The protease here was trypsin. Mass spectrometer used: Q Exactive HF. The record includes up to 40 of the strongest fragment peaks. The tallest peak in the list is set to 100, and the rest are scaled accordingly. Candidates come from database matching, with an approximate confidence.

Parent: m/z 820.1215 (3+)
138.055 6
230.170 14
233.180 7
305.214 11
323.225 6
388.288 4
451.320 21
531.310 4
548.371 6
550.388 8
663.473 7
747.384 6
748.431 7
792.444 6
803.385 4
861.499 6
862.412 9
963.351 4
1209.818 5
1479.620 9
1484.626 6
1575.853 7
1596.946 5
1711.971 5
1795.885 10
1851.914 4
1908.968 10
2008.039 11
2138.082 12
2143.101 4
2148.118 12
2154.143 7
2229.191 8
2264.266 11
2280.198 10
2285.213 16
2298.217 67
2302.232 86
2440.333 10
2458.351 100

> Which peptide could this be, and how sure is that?
[TMTpro]-PETDDEEENK[TMTpro]LVK[TMTpro]
ID confidence: high, 99%

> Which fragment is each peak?
* 305.214 = intact tag
* 451.320 = y1
* 531.310 = b2
* 550.388 = y2
* 663.473 = y3
* 747.384 = b4
* 862.412 = b5
* 1209.818 = y5
* 1596.946 = y8
* 1711.971 = y9
* 1795.885 = b10
* 1908.968 = b11
* 2008.039 = b12
* 2458.351 = precursor

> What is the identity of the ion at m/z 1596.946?
m/z 1596.946 is labelled y8, which refers to the last 8 residues (EEENKLVK), charge 1+.

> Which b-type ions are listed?
b2, b4, b5, b10, b11 and b12.

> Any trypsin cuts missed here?
1, namely after K10.

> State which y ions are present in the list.
y1, y2, y3, y5, y8 and y9.